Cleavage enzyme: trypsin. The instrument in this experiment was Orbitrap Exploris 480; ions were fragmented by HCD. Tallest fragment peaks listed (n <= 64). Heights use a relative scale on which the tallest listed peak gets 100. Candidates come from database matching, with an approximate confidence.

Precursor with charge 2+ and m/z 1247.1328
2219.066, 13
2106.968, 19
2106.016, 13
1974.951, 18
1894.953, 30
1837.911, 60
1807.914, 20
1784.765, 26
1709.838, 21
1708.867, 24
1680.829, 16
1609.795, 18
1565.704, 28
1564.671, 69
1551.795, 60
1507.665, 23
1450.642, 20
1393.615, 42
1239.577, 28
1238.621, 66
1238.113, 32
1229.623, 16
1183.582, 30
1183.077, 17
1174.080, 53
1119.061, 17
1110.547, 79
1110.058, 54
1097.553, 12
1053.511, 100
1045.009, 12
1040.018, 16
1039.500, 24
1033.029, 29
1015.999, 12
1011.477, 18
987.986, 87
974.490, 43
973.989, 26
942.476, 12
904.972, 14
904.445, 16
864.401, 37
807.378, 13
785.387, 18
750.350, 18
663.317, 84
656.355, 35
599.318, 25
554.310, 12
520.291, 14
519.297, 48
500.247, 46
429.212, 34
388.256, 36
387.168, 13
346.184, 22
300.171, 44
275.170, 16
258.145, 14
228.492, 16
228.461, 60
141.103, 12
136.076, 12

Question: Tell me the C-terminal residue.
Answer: K, lysine.

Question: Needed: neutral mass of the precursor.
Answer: Applying (m/z − 1.00728) × 2 yields 2492.251 Da.

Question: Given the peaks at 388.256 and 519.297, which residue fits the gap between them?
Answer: Gap of 131.041 observed, consistent with residue mass 131.040 for methionine (M).

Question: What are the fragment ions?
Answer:
ion	m/z
y2-NH3	258.15
y2	275.17
b2	300.17
internal-WEA	387.17
y3	388.26
b3	429.21
b4	500.25
y4	519.30
b5	599.32
y5	656.36
y6	785.39
b9	942.48
b18 2+	987.99
y19 2+	1033.03
b19-NH3 2+	1045.01
b19 2+	1053.51
y20 2+	1097.55
b20 2+	1110.06
b21 2+	1174.08
precursor-H2O 2+	1238.11
precursor-NH3 2+	1238.62
y13	1551.80
b15	1609.80
b16	1708.87
y16	1807.91
b17	1837.91
y17	1894.95
b18	1974.95
b19	2106.02
b20	2219.07

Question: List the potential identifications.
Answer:
1) LWEAVSGAQPVGREEVEHMIQK	almost certain

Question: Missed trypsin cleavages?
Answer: The enzyme failed to cut after R13, giving a count of 1.

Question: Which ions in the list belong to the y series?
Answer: y2, y3, y4, y5, y6, y13, y16, y17, y19 and y20.

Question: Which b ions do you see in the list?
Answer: b2, b3, b4, b5, b9, b15, b16, b17, b18, b19, b20 and b21.

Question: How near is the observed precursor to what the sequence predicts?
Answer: Error in ppm: +1.1 (calculated m/z 1247.1314).